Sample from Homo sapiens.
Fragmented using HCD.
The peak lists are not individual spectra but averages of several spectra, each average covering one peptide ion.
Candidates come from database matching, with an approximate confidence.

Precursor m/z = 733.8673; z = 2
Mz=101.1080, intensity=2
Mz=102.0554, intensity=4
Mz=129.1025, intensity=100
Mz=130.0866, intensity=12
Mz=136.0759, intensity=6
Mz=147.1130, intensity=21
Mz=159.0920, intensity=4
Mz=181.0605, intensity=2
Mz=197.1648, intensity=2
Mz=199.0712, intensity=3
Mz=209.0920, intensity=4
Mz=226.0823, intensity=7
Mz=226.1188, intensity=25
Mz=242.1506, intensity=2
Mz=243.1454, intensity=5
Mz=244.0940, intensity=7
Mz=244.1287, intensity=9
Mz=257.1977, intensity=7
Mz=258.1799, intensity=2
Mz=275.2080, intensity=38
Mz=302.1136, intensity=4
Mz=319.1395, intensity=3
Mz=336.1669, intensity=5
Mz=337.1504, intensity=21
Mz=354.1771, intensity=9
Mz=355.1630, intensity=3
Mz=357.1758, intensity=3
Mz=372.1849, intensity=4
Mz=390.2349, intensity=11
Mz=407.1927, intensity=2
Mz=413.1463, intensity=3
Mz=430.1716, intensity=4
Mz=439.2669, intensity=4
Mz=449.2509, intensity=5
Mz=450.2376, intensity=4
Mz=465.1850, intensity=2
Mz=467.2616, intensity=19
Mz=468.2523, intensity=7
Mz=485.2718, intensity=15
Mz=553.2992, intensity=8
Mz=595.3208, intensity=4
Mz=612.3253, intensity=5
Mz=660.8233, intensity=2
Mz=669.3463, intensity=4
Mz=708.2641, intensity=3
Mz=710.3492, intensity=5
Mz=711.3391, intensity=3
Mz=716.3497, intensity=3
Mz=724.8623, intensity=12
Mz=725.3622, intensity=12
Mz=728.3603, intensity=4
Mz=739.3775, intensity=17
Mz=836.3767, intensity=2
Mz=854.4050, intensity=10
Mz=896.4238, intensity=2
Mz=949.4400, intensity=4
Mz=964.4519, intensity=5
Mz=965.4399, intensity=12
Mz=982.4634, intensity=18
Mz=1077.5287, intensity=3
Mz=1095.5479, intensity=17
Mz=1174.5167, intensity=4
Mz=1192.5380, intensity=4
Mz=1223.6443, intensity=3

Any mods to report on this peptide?
Negative.

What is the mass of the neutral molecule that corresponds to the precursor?
Mass (neutral) 1465.720 Da, computed as (m/z − 1.00728) × 2.

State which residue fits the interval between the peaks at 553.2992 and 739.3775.
The spacing comes out at 186.0783. That corresponds to tryptophan (W), residue mass 186.0793.

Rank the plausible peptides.
ENKIQDWYDKK, probability 99%

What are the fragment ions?
imm. K (101.1080), a1 (102.0554), y1-H2O (129.1025), y1-NH3 (130.0866), imm. Y (136.0759), y1 (147.1130), imm. W (159.0920), b2-H2O (226.0823), internal-IQ (242.1506), internal-NK (243.1454), b2 (244.0940), internal-DK (244.1287), y2-H2O (257.1977), y2-NH3 (258.1799), y2 (275.2080), internal-DW (302.1136), b3-H2O (354.1771), b3-NH3 (355.1630), internal-IQD (357.1758), b3 (372.1849), y3 (390.2349), internal-YDK (407.1927), internal-QDW (430.1716), b4-H2O (467.2616), b4 (485.2718), y4 (553.2992), b5-H2O (595.3208), y9^2 (612.3253), y10^2 (669.3463), b6-H2O (710.3492), precursor-H2O^2 (724.8623), precursor-H2O^2 isotope (725.3622), b6 (728.3603), y5 (739.3775), y6 (854.4050), b7-H2O (896.4238), y7-H2O (964.4519), y7-NH3 (965.4399), y7 (982.4634), y8 (1095.5479), b9-H2O (1174.5167), b9 (1192.5380), y9 (1223.6443)

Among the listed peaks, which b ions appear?
b2, b3, b4, b6 and b9.

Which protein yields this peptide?
Keratin, type I cytoskeletal 9 (KRT9, P35527), residues 182 to 192.

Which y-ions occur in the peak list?
y1, y2, y3, y4, y5, y6, y7, y8, y9 and y10.